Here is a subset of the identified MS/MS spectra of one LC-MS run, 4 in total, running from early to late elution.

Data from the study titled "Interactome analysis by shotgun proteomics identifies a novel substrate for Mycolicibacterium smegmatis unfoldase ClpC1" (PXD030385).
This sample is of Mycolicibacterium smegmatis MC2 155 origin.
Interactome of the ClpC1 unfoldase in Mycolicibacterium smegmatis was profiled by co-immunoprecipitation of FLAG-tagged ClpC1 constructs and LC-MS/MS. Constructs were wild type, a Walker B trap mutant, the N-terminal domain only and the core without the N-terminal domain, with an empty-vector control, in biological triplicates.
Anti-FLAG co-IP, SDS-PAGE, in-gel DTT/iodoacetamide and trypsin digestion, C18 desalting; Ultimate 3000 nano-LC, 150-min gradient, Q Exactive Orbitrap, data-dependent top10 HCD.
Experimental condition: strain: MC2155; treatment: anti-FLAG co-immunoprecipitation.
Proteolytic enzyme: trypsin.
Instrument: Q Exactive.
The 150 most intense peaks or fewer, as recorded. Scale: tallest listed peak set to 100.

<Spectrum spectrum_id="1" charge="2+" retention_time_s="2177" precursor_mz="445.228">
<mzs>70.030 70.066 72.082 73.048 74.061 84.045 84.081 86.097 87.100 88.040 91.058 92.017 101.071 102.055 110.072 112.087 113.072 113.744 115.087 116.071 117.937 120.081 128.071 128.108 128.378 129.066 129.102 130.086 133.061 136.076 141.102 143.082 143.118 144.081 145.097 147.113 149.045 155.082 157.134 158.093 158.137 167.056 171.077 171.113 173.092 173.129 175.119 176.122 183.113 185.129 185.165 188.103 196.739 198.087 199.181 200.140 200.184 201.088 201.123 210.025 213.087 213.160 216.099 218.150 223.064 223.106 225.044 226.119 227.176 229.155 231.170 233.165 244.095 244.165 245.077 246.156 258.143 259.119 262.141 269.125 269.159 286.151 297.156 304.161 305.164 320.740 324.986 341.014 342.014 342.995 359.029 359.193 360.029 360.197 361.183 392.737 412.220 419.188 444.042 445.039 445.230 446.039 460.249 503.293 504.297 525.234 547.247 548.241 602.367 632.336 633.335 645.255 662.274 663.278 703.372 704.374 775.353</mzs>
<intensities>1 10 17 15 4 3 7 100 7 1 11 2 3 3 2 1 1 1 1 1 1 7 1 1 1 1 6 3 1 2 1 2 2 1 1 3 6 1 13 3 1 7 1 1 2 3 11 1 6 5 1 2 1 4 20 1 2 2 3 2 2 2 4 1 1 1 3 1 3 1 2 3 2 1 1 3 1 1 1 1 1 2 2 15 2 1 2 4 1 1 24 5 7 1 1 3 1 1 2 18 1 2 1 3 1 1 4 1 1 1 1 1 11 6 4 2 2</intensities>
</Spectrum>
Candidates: {"LLDQDER at M+1": "firm, 99%"}
Bond coverage: 6 of 6
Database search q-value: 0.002
From protein: Acyl CoA dehydrogenase (MSMEI_6506, I7GBF0)
Ion assignments: 86.097 immonium L/I, 199.181 a2, 304.161 y2, 175.119 y1, 662.274 y5, 87.100 immonium L/I+i, 663.278 y5+i, 547.247 y4, 84.045 immonium E-H2O, 101.071 immonium Q, 102.055 immonium E, 227.176 b2, 158.093 y1-NH3, 775.353 y6, 200.184 a2+i, 286.151 y2-H2O, 305.164 y2+i, 112.087 immonium R-NH3, 88.040 immonium D, 419.188 y3, 176.122 y1+i

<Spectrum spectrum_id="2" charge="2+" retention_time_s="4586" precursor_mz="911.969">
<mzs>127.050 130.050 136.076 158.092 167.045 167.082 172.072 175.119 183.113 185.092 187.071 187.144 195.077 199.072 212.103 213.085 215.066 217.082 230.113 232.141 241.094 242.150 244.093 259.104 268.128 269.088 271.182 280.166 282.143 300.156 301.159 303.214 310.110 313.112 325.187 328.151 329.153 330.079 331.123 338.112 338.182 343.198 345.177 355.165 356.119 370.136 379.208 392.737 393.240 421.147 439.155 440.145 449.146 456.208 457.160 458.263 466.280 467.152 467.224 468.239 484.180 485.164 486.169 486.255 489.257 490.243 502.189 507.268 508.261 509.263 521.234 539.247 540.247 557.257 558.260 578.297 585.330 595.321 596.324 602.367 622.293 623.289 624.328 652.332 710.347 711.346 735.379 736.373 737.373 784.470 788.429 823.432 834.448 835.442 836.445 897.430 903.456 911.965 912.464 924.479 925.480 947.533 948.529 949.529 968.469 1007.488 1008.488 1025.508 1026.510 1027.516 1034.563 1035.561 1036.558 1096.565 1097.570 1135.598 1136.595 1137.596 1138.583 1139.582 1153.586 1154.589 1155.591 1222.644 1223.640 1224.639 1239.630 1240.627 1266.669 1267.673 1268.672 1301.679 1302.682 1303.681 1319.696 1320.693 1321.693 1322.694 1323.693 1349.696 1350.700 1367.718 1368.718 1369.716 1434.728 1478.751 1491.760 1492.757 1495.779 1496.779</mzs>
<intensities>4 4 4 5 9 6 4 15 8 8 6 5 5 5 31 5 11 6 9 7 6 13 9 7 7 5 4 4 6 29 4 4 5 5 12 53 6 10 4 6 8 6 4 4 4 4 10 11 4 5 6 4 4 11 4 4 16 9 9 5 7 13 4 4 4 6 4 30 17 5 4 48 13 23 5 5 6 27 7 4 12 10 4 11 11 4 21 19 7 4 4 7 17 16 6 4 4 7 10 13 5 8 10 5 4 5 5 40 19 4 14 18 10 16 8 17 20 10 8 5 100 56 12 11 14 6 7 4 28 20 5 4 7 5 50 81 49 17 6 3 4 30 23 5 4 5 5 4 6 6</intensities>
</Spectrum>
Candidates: {"(+27.99)-GELQTIGATTLDEYRK": "good, 90%"}
Bond coverage: 12 of 15
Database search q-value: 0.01
From protein: ATP-dependent Clp protease ATP-binding subunit ClpC1 (clpC1, A0R574)
Ion assignments: 1153.586 y10, 1154.589 y10+i, 328.151 b3, 539.247 b5-H2O, 212.103 internal GAT-H2O, 1367.718 y12, 300.156 a3, 1266.669 y11, 595.321 y4, 1368.718 y12+i, 557.257 b5, 1267.673 y11+i, 466.280 y3, 1096.565 y9, 540.247 b5-H2O+i, 242.150 internal IGA, 924.479 y7, 1155.591 y10+2i, 325.187 internal LQT-H2O, 456.208 b4, 215.066 b2, 710.347 y5, 652.332 b6-H2O, 912.464 precursor^2+i, 230.113 internal GAT, 1097.570 y9+i, 596.324 y4+i, 823.432 y6, 911.965 precursor^2, 329.153 b3+i, 1496.779 y13+i, 187.071 a2, 343.198 internal LQT, 1495.779 y13, 925.480 y7+i, 558.260 b5+i, 1268.672 y11+2i, 1369.716 y12+2i, 578.297 y4-NH3, 1478.751 y13-NH3, 301.159 a3+i, 711.346 y5+i, 903.456 precursor-NH3^2, 136.076 immonium Y, 1350.700 y12-NH3, 303.214 y2, 1349.696 y12-H2O

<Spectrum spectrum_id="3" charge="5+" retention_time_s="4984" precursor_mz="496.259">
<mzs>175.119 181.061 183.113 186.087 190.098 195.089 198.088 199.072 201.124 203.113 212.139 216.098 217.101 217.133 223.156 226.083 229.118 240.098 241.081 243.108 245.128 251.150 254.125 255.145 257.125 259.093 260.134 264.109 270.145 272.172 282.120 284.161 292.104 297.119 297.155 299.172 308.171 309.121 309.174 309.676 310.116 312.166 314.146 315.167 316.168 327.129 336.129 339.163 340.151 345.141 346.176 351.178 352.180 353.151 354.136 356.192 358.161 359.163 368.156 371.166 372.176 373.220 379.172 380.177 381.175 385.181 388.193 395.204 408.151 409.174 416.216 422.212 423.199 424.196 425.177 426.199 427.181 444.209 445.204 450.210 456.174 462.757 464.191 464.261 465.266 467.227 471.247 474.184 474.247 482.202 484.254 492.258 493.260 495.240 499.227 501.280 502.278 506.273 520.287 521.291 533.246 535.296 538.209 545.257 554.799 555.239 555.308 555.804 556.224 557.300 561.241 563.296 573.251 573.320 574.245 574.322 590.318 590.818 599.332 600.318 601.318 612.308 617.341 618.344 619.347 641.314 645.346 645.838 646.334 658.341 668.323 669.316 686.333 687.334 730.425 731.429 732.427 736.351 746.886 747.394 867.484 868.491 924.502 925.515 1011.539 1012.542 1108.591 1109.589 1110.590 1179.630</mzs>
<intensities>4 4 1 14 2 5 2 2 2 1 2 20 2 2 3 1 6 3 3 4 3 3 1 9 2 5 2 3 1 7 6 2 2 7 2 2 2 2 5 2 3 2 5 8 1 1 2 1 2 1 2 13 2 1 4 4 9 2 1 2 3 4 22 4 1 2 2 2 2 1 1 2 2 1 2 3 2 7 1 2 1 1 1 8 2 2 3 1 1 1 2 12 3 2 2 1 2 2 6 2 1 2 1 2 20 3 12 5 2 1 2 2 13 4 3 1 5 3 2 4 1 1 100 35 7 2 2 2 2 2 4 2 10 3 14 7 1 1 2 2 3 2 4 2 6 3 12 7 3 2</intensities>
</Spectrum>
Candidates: {"SQVEEIIGQGQQAPSGHIPFTPR at M+1": "firm, 99%"}
Bond coverage: 17 of 22
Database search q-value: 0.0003
From protein: ATP-dependent Clp protease ATP-binding subunit ClpC1 (clpC1, A0R574)
Ion assignments: 617.341 y5, 618.344 y5+i, 379.172 internal PSGH, 216.098 b2, 554.799 y10^2, 730.425 y6, 186.087 internal GQ, 573.251 b5, 492.258 internal PSGHI, 1108.591 y10, 686.333 b6, 358.161 internal VEE, 255.145 y2-NH3, 315.167 b3, 619.347 y5+2i, 272.172 y2, 444.209 b4, 1109.589 y10+i, 731.429 y6+i, 282.120 internal SGH, 1011.539 y9, 229.118 internal VE, 520.287 y4, 314.146 internal QGQ, 259.093 internal EE, 309.174 y5^2, 195.089 internal GH, 590.318 y11^2, 380.177 internal PSGH+i, 373.220 y3, 243.108 internal GQG, 924.502 y8, 668.323 b6-H2O, 356.192 y3-NH3, 600.318 y5-NH3, 175.119 y1, 223.156 internal HI-CO, 867.484 y7, 251.150 internal HI, 471.247 internal VEEI, 264.109 internal SGH-H2O, 1012.542 y9+i, 493.260 internal PSGHI+i, 372.176 internal EEI, 687.334 b6+i, 241.081 internal EE-H2O, 426.199 b4-H2O, 245.128 internal PF, 590.818 y11^2+i, 555.239 b5-H2O, 1110.590 y10+2i, 556.224 b5-NH3, 346.176 internal PFT, 395.204 internal SGHI, 198.088 b2-H2O, 308.171 internal GHI, 201.124 internal VE-CO, 217.133 internal PF-CO, 599.332 y5-H2O, 371.166 internal GQGQ, 645.838 y12-NH3^2, 658.341 a6, 1179.630 y11, 257.125 internal QQ, 646.334 y12-NH3^2+i, 506.273 y9^2, 669.316 b6-NH3, 545.257 a5, 199.072 b2-NH3, 299.172 internal IGQ, 385.181 internal GQQA, 340.151 internal VEE-H2O, 746.886 y14^2, 359.163 internal VEE+i, 645.346 y12-H2O^2, 217.101 b2+i, 297.155 b3-H2O, 521.291 y4+i, 427.181 b4-NH3, 868.491 y7+i, 309.676 y5^2+i, 747.394 y14^2+i, 502.278 y4-H2O, 732.427 y6+2i, 462.757 y8^2, 416.216 a4, 601.318 y5-NH3+i, 316.168 b3+i

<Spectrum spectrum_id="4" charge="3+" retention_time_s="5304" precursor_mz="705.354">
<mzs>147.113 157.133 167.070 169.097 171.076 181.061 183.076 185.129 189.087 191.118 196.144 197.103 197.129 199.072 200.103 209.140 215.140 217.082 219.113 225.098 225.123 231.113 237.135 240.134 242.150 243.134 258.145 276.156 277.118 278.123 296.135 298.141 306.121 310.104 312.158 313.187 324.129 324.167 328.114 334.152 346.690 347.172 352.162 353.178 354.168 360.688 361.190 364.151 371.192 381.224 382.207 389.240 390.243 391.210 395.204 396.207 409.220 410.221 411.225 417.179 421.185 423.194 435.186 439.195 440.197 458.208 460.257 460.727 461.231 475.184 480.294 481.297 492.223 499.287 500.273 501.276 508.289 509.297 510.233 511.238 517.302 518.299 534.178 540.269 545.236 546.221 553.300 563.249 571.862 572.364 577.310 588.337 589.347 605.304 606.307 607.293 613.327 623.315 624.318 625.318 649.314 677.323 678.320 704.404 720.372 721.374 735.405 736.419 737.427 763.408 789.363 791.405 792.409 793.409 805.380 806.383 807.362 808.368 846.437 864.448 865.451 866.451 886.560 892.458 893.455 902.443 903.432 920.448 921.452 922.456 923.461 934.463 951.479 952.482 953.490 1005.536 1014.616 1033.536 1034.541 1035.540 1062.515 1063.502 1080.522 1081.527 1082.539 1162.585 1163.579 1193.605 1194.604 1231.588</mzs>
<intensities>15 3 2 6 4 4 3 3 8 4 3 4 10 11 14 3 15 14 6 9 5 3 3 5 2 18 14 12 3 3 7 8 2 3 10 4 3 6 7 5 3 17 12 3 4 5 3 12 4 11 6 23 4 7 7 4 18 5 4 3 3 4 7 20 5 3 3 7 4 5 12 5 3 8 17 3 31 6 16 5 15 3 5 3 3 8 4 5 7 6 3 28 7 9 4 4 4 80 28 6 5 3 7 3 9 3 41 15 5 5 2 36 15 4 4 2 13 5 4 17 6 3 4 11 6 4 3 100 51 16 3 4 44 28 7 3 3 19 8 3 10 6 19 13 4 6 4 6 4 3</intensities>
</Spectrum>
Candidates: {"IASHVDPAELESEFAQLEK at M+1": "firm, 99%"}
Bond coverage: 16 of 18
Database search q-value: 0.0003
From protein: 5-oxoprolinase (ATP-hydrolyzing) (MSMEI_3879, I7G417)
Ion assignments: 920.448 b9, 623.315 b6, 921.452 b9+i, 951.479 y8, 735.405 y6, 791.405 b8, 508.289 b5, 588.337 y5, 952.482 y8+i, 624.318 b6+i, 389.240 y3, 439.195 internal SHVD, 1080.522 y9, 1033.536 b10, 409.220 b4, 243.134 internal EL, 347.172 internal FAQ, 500.273 y4-NH3, 864.448 y7, 922.456 b9+2i, 215.140 internal EL-CO, 517.302 y4, 147.113 y1, 792.409 b8+i, 258.145 y2-H2O, 200.103 internal AQ, 217.082 internal ES, 1081.527 y9+i, 276.156 y2, 352.162 internal HVD, 364.151 internal SEF, 480.294 a5, 381.224 a4, 199.072 internal ES-H2O, 892.458 a9, 312.158 b6^2, 1062.515 y9-H2O, 605.304 b6-H2O, 720.372 b7, 225.098 internal SH, 499.287 y4-H2O, 298.141 internal PAE, 1034.541 b10+i, 189.087 internal ES-CO, 391.210 b4-H2O, 395.204 internal ASHV, 435.186 internal SEFA, 296.135 internal ASH, 953.490 y8+2i, 460.727 b9^2, 865.451 y7+i, 509.297 b5+i, 1063.502 y9-NH3, 1162.585 b11, 219.113 internal FA, 625.318 b6+2i, 1193.605 y10, 324.167 internal SHV, 169.097 internal PA, 893.455 a9+i, 440.197 internal SHVD+i, 410.221 b4+i, 225.123 internal EL-H2O, 481.297 a5+i, 360.688 b7^2, 763.408 a8, 371.192 internal QLE, 461.231 b9^2+i, 1163.579 b11+i, 846.437 y7-H2O, 396.207 internal ASHV+i, 390.243 y3+i, 902.443 b9-H2O, 313.187 internal AQL, 191.118 internal FA-CO, 197.103 internal SH-CO, 606.307 b6-H2O+i, 411.225 internal PAEL, 793.409 b8+2i, 1082.539 y9+2i, 1194.604 y10+i, 1035.540 b10+2i, 277.118 internal EF, 501.276 y4-NH3+i, 237.135 internal HV, 866.451 y7+2i, 1005.536 a10, 460.257 internal FAQL, 721.374 b7+i, 157.133 a2, 361.190 b7^2+i, 923.461 b9+3i, 540.269 internal PAELE, 1231.588 b12-H2O, 278.123 internal ASH-H2O, 185.129 b2, 209.140 internal HV-CO, 242.150 internal QL